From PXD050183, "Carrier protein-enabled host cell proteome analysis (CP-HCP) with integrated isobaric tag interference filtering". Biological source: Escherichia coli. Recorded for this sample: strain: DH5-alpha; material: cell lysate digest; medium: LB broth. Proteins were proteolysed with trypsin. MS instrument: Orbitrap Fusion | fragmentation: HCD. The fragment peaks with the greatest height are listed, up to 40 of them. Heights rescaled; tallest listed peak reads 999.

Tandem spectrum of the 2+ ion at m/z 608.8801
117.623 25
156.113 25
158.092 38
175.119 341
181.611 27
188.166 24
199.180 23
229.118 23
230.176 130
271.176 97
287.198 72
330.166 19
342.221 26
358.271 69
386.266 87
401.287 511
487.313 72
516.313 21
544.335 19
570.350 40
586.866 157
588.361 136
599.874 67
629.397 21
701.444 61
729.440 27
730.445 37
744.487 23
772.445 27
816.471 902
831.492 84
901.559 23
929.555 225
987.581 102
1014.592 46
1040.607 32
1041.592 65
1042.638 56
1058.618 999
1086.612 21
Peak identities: 175.12 (y1) | 401.29 (y3) | 516.31 (y4) | 629.40 (y5) | 730.45 (y6) | 831.49 (y7) | 386.27 (b2) | 487.31 (b3) | 588.36 (b4) | 701.44 (b5) | 816.47 (b6) | 929.56 (b7) | 1042.64 (b8) | 158.09 (y1-NH3) | 271.18 (y2-NH3) | 570.35 (b4-H2O) | 358.27 (a2) | 901.56 (a7) | 599.87 (precursor-H2O++) | 229.12 (int LD) | 330.17 (int TLD)
Possible peptides: {"[+229.1629]-GVTTLDIIR": "very high"}
Calculated mass: 1215.7390 Da | Precursor mass error: +5.5 ppm | Backbone bonds with an ion: 7 of 8 | Stretches of unproven order: G1-V2